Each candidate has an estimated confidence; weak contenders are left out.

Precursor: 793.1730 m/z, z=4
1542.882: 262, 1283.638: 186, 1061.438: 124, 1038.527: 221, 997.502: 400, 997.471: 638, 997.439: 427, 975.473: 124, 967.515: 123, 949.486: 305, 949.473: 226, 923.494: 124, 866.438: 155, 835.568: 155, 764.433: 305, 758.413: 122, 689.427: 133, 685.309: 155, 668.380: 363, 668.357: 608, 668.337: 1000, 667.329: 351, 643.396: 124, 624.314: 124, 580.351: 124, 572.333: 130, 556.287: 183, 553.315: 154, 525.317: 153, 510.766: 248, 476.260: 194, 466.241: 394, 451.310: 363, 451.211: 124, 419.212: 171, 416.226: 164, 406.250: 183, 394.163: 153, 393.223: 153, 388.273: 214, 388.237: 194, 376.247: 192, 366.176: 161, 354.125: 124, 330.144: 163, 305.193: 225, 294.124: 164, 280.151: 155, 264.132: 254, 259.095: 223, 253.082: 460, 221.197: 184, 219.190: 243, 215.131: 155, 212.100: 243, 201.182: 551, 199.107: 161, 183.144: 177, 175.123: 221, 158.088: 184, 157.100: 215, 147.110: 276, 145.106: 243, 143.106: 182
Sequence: [+304.2054]-TFDPTTAFVVEDLK[+304.2054]PNTEYAFR (confidence 0.90)
PTMs: an iTRAQ 8-plex tag on the N-terminus and an iTRAQ 8-plex tag on K14; Theoretical neutral mass: 3168.6593 Da; Matched intensity: 19%; Neutral mass: 3168.663 Da
Peak labels:
y3: 393.223
y4: 556.287
y5-H2O: 667.329
b3: 668.357
b6-H2O: 949.486
b6: 967.515
y8: 997.471
b7: 1038.527
y10: 1542.882

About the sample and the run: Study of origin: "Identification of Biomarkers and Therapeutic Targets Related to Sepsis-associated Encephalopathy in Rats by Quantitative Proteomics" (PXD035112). Species: Rattus norvegicus. The sample: strain: Sprague-Dawley; material: whole brain tissue; time: 24 h after surgery; mixed groups: cecal ligation and puncture sepsis and sham surgery. The digest was prepared with trypsin. Mass spectrometer: TripleTOF 5600.